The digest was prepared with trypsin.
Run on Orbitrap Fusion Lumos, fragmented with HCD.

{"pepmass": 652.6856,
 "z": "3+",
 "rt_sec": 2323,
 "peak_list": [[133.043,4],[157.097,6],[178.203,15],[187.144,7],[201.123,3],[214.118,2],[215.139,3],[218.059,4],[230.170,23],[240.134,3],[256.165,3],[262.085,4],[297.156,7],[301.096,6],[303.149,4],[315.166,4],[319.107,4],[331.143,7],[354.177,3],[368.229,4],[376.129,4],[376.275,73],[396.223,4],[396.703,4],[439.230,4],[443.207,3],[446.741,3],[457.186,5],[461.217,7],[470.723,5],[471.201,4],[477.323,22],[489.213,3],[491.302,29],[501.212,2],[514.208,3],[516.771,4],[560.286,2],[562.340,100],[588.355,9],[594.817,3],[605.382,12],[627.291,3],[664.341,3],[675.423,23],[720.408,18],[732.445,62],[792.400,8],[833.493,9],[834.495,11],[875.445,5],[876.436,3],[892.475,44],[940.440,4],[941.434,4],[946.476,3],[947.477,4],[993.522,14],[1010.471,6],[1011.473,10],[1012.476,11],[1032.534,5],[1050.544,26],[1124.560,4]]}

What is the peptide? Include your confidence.
TLSHPQQM[Oxidation]ALLDQTK[TMT6plex], confident, 99%

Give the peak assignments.
187.144: a2
215.139: b2
230.170: tag ion
354.177: internal-PQQ
376.275: y1
396.703: b7²⁺
439.230: b4
461.217: b8-H2O²⁺
477.323: y2
501.212: internal-PQQM[Oxidation]
588.355: y3-NH3
605.382: y3
664.341: b6
720.408: y4
792.400: b7
833.493: y5
946.476: b9-CH4SO
1010.471: b9

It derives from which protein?
Talin-1 (Tln1, P26039), residues 1752 to 1766.